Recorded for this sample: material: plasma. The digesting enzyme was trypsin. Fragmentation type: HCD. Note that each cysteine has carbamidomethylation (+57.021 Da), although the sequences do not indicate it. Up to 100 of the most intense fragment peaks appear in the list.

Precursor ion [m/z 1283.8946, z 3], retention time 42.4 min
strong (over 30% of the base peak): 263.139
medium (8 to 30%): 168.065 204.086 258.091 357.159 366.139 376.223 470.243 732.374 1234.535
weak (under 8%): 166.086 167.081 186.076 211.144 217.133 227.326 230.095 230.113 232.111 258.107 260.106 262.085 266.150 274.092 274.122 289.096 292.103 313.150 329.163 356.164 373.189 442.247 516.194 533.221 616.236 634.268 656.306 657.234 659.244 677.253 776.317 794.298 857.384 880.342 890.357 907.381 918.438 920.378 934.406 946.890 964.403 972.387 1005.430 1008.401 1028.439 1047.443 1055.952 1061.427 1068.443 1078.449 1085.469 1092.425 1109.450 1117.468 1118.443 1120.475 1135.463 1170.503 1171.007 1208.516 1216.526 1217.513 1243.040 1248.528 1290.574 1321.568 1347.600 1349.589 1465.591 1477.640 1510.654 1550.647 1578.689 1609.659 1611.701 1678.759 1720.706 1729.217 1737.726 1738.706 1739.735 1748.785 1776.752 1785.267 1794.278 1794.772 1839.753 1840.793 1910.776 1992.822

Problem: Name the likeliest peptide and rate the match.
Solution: QMLCTCLGNGVSCQETAVTQTYGGNSNGEPCVLPF
Confidence in the match: confident, 99%
Could also be: none close

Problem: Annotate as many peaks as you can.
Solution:
| m/z | ion |
|---|---|
| 166.086 | y1 |
| 211.144 | int LP |
| 230.095 | int PC-28 |
| 230.113 | int TQ |
| 232.111 | a2 |
| 258.091 | int PC |
| 258.107 | int QE |
| 260.106 | b2 |
| 262.085 | int CT |
| 263.139 | y2 |
| 274.122 | int LC |
| 289.096 | int CQ |
| 356.164 | b3-17 |
| 357.159 | int PCV |
| 373.189 | b3 |
| 376.223 | y3 |
| 470.243 | int PCVL |
| 516.194 | b4-17 |
| 533.221 | b4 |
| 634.268 | b5 |
| 732.374 | y6 |
| 794.298 | b6 |
| 890.357 | b7-17 |
| 907.381 | b7 |
| 918.438 | y8 |
| 964.403 | b8 |
| 1061.427 | b9-17 |
| 1078.449 | b9 |
| 1117.468 | b10-18 |
| 1118.443 | b10-17 |
| 1135.463 | b10 |
| 1216.526 | b11-18 |
| 1217.513 | b11-17 |
| 1234.535 | b11 |
| 1290.574 | y12 |
| 1321.568 | b12 |
| 1347.600 | y13 |
| 1510.654 | y14 |
| 1609.659 | b14 |
| 1611.701 | y15 |
| 1738.706 | b15 |
| 1839.753 | b16 |
| 1910.776 | b17 |
| 1992.822 | b18-17 |